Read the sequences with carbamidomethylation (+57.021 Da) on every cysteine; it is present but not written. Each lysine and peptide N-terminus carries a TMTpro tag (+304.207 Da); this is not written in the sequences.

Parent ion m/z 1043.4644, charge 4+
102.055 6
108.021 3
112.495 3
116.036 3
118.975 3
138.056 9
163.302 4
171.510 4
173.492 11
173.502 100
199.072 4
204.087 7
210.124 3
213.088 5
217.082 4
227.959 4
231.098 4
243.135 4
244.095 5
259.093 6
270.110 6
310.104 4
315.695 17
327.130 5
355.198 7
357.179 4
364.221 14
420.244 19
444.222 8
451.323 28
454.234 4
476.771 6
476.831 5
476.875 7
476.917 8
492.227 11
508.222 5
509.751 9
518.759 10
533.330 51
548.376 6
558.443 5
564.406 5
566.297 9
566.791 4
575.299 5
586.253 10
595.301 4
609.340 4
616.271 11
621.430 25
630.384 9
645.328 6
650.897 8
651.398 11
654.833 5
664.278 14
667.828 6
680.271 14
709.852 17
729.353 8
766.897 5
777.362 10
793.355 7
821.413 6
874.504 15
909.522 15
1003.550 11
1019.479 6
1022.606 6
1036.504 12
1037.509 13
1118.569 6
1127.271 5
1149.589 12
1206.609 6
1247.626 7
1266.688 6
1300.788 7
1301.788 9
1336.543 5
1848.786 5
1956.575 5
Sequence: DLPPFEDESEGLLGTEGPM[Oxidation]EEEEDGEELIGDGMER
Confidence in the match: 70%
Close rivals: DLPPFEDESEGLLGTEGPMEEEEDGEELIGDGM[Oxidation]ER, 20%
Localization is not certain.
Protein match: DNA replication licensing factor MCM2 (Mcm2, P97310)
Organism: Mus musculus
Observed mass: 4169.828 Da
Identified fragments (first sequence):
492.227 y4
664.278 y6
777.362 y7
1019.479 y9
420.244 b1
533.330 b2
630.384 b3
874.504 b5
1003.550 b6
1118.569 b7
1247.626 b8
586.253 internal-PPFED
102.055 imm(E)

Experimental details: The specimen is from Mus musculus. Proteolytic enzyme: trypsin. The instrument was Orbitrap Fusion, and the fragmentation method was HCD.